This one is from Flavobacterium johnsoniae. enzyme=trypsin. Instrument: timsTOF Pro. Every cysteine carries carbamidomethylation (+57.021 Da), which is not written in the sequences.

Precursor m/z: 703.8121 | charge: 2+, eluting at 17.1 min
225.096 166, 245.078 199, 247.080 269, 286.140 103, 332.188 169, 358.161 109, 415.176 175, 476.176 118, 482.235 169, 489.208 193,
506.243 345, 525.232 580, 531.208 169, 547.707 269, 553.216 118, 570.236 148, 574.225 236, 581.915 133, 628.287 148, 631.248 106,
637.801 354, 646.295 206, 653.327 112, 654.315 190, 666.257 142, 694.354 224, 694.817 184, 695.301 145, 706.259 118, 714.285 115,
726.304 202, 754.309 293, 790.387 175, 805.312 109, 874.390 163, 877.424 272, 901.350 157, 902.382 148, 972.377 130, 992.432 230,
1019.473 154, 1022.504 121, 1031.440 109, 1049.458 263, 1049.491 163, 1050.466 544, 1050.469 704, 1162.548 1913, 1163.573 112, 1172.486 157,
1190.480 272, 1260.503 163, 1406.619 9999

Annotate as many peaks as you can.
y3: 332.188
y6: 653.327
y7: 790.387
y8: 877.424
y9: 992.432
y10: 1049.458
y10^2+: 525.232
y11: 1162.548
y12^2+: 646.295
b2: 245.078
b3: 358.161
b4: 415.176
b7: 754.309
b12: 1260.503
y10-H2O: 1031.440
a7: 726.304
precursor-H2O^2+: 694.817
precursor-NH3^2+: 695.301
precursor: 1406.619
internal IGD: 286.140

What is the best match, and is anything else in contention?
#1 DEIGDSHFSSNAK (confidence 99%)

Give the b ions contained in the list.
b2, b3, b4, b7 and b12.